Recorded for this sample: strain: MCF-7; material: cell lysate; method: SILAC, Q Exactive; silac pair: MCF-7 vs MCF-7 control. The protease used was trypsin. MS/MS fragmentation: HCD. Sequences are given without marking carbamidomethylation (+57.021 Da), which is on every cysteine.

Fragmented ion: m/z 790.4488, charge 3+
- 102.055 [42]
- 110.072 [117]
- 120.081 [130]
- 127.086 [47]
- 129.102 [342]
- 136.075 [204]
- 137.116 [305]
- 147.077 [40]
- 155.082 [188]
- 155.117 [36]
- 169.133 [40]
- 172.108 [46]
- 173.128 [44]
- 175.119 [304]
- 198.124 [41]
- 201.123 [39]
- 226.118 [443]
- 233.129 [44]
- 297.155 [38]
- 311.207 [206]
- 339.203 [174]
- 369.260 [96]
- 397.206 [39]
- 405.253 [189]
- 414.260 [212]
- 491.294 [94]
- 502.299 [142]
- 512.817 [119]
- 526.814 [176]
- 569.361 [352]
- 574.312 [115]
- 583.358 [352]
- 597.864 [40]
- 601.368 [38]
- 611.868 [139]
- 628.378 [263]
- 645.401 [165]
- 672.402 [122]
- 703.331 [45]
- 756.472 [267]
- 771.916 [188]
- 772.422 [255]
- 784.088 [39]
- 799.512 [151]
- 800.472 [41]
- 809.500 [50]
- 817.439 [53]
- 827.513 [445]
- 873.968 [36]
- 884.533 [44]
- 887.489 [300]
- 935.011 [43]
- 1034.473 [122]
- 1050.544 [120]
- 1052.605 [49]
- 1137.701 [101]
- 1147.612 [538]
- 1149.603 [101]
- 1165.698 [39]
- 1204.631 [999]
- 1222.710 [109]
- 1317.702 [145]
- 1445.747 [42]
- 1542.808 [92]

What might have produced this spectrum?
RVISTAKAPGAIGPYSQAVLVDR
Certainty: 99%

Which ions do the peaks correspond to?
1204.631  y11
1147.612  y10
827.513  b8
226.118  APG internal
583.358  b12++
175.119  y1
887.489  y8
756.472  b7
628.378  b6
772.422  y15++ iso1
414.260  b8++
136.075  immonium Y
405.253  b8-H2O++
155.082  PG internal
771.916  y15++
526.814  b11++
339.203  PGAI internal
799.512  a8
1317.702  y12
502.299  y4
611.868  b13++
120.081  b2-NH3++
672.402  y6
1050.544  y9
574.312  y10++
1222.710  b13
369.260  b3
491.294  b10++
1542.808  y15
809.500  b8-H2O
1052.605  b11
127.086  PG-CO internal
173.128  IS-CO internal
1445.747  y14
800.472  y7
201.123  IS internal
1165.698  b12
601.368  y5
297.155  APGA internal

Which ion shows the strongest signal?
m/z 1204.631 represents y11, namely the last 11 residues (GPYSQAVLVDR), charge 1+.

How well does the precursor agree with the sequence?
Theoretical m/z 790.4482; mass error +0.8 ppm.

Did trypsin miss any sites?
2, on the C-terminal side of R1 and K7.